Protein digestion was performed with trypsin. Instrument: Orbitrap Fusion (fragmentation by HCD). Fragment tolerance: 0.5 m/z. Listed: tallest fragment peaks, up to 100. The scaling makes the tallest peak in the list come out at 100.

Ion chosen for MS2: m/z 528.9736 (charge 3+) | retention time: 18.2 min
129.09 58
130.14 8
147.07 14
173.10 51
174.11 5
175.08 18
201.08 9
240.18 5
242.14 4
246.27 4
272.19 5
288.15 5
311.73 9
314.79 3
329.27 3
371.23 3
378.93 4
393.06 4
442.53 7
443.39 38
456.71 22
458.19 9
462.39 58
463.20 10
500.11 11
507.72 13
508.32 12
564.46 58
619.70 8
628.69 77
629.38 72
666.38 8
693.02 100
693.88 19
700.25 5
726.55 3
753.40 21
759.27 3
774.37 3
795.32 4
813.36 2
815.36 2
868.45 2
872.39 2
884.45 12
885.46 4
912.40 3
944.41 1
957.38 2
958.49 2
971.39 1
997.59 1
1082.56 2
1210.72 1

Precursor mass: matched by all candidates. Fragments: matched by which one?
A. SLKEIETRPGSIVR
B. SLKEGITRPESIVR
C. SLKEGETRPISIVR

It's A: SLKEIETRPGSIVR. The counts of b and y ions that match are 14 for A, 12 for B and 8 for C.

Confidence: secure, 99%
Peak identities: y12++ 693.02, y11++ 628.69, y12+++ 462.39, y10++ 564.46, a2 173.10, y8++ 443.39, y1 175.08, y9++ 507.72, y13+++ 500.11, b2 201.08, b4 458.19, y11-H2O++ 619.70, b6 700.25, y6++ 314.79, b3 329.27, b8 957.38